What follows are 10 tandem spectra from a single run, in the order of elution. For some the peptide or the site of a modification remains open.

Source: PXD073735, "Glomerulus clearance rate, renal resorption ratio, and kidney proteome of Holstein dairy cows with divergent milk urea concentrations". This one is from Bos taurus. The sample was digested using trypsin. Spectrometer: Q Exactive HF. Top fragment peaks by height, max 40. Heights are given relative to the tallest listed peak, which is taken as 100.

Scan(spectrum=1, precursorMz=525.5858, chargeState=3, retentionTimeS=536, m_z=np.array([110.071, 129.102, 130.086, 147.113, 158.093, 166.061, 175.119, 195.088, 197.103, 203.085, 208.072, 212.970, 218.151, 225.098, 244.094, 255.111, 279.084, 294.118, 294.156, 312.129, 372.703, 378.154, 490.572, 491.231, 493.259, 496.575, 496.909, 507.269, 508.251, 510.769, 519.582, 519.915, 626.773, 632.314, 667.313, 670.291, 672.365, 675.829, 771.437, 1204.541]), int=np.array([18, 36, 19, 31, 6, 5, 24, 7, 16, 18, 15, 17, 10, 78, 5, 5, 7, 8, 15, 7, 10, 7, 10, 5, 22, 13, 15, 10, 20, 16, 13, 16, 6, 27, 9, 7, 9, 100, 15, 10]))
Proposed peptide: SHSGGEERLETSSAK
ID confidence: 90%
Chemical formula: C62H103N21O27
Cleavages seen: 7 of 14
Observed mass: 1573.736 Da
Peak identities:
ion	m/z
y1	147.113
y2	218.151
y5	493.259
y9 2+	510.769
y12 2+	632.314
y13 2+	675.829
y14 3+	496.575
b2	225.098
b3	312.129
y1-H2O	129.102
y1-NH3	130.086
y13-NH3 2+	667.313
b3-H2O	294.118
b12-H2O 2+	626.773
b13-H2O 2+	670.291
a2	197.103
parent-H2O 3+	519.582
parent-NH3 3+	519.915
int(GGE)	244.094
Imm-H	110.071
y14 3+ isotope	496.909

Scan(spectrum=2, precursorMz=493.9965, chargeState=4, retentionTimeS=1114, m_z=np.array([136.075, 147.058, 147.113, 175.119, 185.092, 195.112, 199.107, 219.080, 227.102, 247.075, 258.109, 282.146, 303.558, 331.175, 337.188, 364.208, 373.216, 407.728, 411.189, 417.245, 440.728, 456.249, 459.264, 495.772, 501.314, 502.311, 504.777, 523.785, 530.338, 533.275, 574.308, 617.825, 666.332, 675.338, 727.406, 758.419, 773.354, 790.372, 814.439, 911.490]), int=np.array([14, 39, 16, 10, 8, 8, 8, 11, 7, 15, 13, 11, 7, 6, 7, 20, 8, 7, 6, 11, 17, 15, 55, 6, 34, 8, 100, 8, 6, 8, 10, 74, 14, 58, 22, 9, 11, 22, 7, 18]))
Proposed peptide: KFQEQEC[Propionamide]PPSPEPTRK at M+1
ID confidence: 99%
Chemical formula: C85H134N24O28S
Cleavages seen: 9 of 15
Observed mass: 1971.957 Da (M+1 peak)
Peak identities:
ion	m/z
y1	147.113
y4	501.314
y6	727.406
y6 2+	364.208
y7	814.439
y7 2+	407.728
y8	911.490
y8 2+	456.249
y9 2+	504.777
b4	533.275
b5 2+	331.175
b6	790.372
y9-H2O 2+	495.772
b6-NH3	773.354
int(PPS)	282.146
int(PSPE)	411.189

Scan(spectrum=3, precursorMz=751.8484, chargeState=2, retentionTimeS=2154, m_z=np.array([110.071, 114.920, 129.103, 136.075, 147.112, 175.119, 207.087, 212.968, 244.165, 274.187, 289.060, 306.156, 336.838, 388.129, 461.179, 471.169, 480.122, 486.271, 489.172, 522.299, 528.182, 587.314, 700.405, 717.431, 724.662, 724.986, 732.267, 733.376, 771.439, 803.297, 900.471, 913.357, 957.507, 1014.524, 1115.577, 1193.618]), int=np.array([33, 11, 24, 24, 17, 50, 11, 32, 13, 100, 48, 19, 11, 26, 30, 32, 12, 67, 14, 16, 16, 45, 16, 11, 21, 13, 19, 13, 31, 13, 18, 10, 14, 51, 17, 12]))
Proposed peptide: HC[Trioxidation]VTGGEALTPDVR
ID confidence: 90%
Chemical formula: C60H99N19O24S
Cleavages seen: 11 of 13
Observed mass: 1501.682 Da
Peak identities:
ion	m/z
y1	175.119
y2	274.187
y4	486.271
y5	587.314
y6	700.405
y7	771.439
y8	900.471
y9	957.507
y10	1014.524
y11	1115.577
b2	289.060
b3	388.129
b4	489.172
b7	732.267
b8	803.297
b4-H2O	471.169
b5-H2O	528.182
a4	461.179
Imm-H	110.071

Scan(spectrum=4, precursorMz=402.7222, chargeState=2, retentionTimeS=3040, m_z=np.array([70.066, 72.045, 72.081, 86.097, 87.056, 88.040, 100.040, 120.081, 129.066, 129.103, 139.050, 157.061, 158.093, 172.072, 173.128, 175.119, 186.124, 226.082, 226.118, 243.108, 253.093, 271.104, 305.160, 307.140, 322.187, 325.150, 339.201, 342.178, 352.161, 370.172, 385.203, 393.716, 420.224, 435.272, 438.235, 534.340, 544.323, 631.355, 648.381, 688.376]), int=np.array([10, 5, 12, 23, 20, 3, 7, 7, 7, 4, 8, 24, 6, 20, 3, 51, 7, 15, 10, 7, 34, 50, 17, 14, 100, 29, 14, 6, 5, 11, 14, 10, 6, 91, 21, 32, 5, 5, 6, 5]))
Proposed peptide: [Formyl]-AGNVIFR
ID confidence: 90%
Chemical formula: C36H57N11O10
Cleavages seen: 6 of 6
Observed mass: 803.430 Da
Peak identities:
ion	m/z
y1	175.119
y2	322.187
y3	435.272
y4	534.340
y5	648.381
b1	100.040
b2	157.061
b3	271.104
b4	370.172
y1-NH3	158.093
y2-NH3	305.160
y5-NH3	631.355
y6-NH3	688.376
b2-H2O	139.050
b3-H2O	253.093
b4-H2O	352.161
a1	72.045
a2	129.066
a3	243.108
a4	342.178
parent-H2O 2+	393.716
int(GN)	172.072
Imm-V	72.081
Imm-L/I	86.097
Imm-N	87.056
Imm-F	120.081

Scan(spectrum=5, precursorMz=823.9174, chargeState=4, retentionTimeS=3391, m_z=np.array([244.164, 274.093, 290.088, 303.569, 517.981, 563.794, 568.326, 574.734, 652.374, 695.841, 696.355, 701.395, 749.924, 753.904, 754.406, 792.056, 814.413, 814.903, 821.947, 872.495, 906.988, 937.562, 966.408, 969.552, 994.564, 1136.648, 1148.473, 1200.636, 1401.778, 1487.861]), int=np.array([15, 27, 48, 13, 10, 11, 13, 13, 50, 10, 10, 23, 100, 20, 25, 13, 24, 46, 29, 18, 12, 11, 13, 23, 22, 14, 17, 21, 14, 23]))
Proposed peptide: SPGAFDM[Oxidation]SGVGGSLAEAVGSPPPAAAPTPTPPTRK at M+1
ID confidence: 50%
Alternatives: SP[Oxidation]GAFDMSGVGGSLAEAVGSPPPAAAPTPTPPTRK at M+1 (prob. 10%)
The doubt is over which residue is modified.
Observed mass: 3291.640 Da (M+1 peak)
Peak identities for the leading candidate:
ion	m/z
y9	994.564
y11	1136.648
y14	1401.778
y14 2+	701.395
y15 2+	749.924
y17 2+	821.947
y19 2+	906.988
b13-H2O	1148.473

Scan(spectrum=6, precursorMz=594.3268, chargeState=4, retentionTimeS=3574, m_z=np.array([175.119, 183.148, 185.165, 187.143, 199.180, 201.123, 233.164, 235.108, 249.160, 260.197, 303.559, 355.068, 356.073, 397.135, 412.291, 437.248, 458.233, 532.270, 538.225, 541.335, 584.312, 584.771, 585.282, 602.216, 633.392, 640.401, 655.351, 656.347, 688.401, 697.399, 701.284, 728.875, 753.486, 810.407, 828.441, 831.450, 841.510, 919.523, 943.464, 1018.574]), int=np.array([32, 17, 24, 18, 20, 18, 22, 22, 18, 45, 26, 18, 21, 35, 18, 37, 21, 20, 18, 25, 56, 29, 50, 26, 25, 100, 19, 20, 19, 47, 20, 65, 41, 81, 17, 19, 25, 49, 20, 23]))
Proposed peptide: GLKIEVLYGDEHVAQSPYILK at M+2
ID confidence: 99%
Chemical formula: C110H174N26O32
Cleavages seen: 9 of 20
Observed mass: 2373.278 Da (M+2 peak)
Peak identities:
ion	m/z
y2	260.197
y3 2+	187.143
y5	633.392
y8	919.523
y13 2+	728.875
y14 2+	810.407
b4	412.291
b5	541.335
b6	640.401
b7	753.486
y7-NH3	831.450

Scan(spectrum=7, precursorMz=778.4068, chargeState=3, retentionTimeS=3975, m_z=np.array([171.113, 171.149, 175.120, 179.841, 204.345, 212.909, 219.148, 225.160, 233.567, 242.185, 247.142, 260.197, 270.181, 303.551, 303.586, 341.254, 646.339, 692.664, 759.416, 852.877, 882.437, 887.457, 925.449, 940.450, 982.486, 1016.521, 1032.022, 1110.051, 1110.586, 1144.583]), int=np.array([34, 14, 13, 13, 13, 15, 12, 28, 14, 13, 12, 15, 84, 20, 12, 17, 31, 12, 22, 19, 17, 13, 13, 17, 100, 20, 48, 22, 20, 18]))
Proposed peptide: IGVVGGSDFEKVQEQLGDDVIK at M+1
ID confidence: 90%
Chemical formula: C102H166N26O36
Cleavages seen: 10 of 21
Observed mass: 2332.199 Da (M+1 peak)
Peak identities:
ion	m/z
y2	260.197
y6	646.339
y7	759.416
y9	1016.521
y10	1144.583
y16 2+	925.449
y18 2+	982.486
y19 2+	1032.022
y21 2+	1110.051
b2	171.113
b3	270.181
y3-H2O	341.254
a3	242.185

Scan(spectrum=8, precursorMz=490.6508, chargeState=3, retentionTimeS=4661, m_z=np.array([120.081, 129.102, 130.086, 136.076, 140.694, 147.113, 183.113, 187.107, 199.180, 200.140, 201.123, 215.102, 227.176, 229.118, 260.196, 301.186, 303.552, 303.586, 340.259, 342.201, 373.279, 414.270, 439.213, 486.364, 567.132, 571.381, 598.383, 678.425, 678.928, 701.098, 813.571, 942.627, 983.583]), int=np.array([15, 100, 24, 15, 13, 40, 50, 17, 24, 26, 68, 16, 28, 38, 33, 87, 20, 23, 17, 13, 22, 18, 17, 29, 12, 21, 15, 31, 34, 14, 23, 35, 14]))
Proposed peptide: IDVAKETLILLLK at M+1
ID confidence: 99%
Chemical formula: C69H125N15O19
Cleavages seen: 9 of 12
Observed mass: 1468.931 Da (M+1 peak)
Peak identities:
ion	m/z
y1	147.113
y2	260.196
y3	373.279
y4	486.364
y7	813.571
y8	942.627
y10 2+	571.381
y12 2+	678.425
b2	229.118
b9	983.583
y1-H2O	129.102
y1-NH3	130.086
a2	201.123
int(LIL)	340.259
y12 2+ isotope	678.928

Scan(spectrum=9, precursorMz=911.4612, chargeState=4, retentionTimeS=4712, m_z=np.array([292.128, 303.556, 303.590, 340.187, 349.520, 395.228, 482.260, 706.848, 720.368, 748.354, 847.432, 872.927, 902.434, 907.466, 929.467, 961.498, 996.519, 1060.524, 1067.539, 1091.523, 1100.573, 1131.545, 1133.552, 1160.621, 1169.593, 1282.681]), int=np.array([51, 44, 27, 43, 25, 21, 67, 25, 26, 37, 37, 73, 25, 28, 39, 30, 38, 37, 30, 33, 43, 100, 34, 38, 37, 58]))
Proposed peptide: YQQGVPEGVHDLPPGVALPLESNLAFM[Oxidation]NGISFTK at M+1
ID confidence: 45%
Alternatives: YQQGVPEGVHDLPPGVALPLESN[Deamidated]LAFM[Oxidation]NGISFTK (prob. 15%)
A deamidated peptide is hard to tell from a heavier isotope of the unmodified one.
Observed mass: 3641.816 Da (M+1 peak)
Peak identities for the leading candidate:
ion	m/z
y3	395.228
y4	482.260
y9	1060.524
y10	1131.545
b2	292.128
b17 2+	872.927
b18 2+	929.467
int(PLE)	340.187

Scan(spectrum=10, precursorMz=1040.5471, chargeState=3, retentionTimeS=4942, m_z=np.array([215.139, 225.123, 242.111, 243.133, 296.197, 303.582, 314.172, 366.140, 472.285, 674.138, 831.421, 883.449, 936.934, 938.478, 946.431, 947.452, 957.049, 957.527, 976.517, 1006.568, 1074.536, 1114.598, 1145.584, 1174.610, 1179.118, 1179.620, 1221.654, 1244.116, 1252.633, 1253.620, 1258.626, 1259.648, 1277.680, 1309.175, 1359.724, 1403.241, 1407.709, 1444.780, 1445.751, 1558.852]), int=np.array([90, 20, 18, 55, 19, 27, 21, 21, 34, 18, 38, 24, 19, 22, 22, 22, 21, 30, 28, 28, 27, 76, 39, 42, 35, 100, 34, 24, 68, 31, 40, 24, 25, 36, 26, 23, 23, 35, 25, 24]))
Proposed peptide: EIASTLM[Oxidation]ESEVLEILSVLAKDEETPVTR at M+1
ID confidence: 99%
Chemical formula: C134H228N32O50S
Cleavages seen: 15 of 27
Observed mass: 3118.619 Da (M+1 peak)
Peak identities:
ion	m/z
y4	472.285
y7	831.421
y8	946.431
y9	1074.536
y10	1145.584
y13	1444.780
y17 2+	957.049
y18 2+	1006.568
y20 2+	1114.598
y21 2+	1179.118
y22 2+	1252.633
y23 2+	1309.175
y24 2+	1359.724
y25 2+	1403.241
b2	243.133
b3	314.172
y22-NH3 2+	1244.116
b2-H2O	225.123
a2	215.139
y21 2+ isotope	1179.620